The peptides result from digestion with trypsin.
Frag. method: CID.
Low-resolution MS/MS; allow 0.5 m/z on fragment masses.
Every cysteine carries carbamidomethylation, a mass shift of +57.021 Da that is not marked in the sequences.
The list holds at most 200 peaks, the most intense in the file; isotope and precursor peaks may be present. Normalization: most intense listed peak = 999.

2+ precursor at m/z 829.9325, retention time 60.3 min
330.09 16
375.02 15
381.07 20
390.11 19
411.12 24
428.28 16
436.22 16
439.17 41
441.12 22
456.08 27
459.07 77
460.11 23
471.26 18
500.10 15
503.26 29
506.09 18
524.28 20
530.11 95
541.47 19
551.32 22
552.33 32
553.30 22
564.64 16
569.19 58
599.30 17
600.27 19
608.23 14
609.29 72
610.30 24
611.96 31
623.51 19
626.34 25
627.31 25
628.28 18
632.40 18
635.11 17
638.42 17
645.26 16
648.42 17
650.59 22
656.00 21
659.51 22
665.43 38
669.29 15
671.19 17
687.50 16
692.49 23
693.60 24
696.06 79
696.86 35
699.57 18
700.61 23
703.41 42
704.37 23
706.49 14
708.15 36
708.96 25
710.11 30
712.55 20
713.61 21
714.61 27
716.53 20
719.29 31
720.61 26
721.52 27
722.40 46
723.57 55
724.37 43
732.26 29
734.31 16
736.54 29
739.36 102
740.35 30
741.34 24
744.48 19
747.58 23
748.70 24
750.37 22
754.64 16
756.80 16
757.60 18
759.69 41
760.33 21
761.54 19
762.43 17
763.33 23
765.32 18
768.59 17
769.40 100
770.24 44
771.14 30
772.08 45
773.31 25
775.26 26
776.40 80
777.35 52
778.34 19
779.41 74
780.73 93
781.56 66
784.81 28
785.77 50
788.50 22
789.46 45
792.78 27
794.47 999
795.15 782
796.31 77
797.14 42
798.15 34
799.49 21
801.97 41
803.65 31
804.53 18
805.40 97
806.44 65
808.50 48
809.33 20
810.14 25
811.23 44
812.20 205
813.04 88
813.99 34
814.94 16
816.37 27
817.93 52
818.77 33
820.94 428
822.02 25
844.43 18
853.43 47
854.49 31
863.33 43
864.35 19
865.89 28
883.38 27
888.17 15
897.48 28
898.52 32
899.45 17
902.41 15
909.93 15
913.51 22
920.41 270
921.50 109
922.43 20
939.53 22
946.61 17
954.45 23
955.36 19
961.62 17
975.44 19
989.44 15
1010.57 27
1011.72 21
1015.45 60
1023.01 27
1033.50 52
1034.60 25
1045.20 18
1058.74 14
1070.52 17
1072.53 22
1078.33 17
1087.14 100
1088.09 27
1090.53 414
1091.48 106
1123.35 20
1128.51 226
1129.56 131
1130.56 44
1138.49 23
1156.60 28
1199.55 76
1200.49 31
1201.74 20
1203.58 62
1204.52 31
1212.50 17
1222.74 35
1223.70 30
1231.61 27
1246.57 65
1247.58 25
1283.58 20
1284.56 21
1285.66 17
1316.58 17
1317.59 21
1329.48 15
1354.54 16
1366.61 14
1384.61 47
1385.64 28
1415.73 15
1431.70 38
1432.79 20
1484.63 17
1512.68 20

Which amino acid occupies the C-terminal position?
Lysine, written K.

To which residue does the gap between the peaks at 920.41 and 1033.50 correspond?
The spacing of 113.09 matches leucine or isoleucine (L/I), whose residue mass is 113.08.

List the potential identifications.
QVDLIGLGSGSELDQK
P(correct): 99%

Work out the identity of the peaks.
503.26: y4
719.29: y6
776.40: y7
863.33: y8
920.41: y9
1033.50: y10
1090.53: y11
1203.58: y12
1431.70: y14
626.34: b6
739.36: b7
883.38: b9
1156.60: b12
1384.61: b14
1015.45: y10-18
1072.53: y11-18
439.17: b4-17
551.32: b5-18
552.33: b5-17
609.29: b6-17
722.40: b7-17
779.41: b8-17
1128.51: a12
820.94: prec-18(2+)
610.30: b6-17 13C
740.35: b7 13C
864.35: y8 13C
921.50: y9 13C
1034.60: y10 13C
1091.48: y11 13C
1204.52: y12 13C
1385.64: b14 13C
1432.79: y14 13C

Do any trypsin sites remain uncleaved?
No site was missed.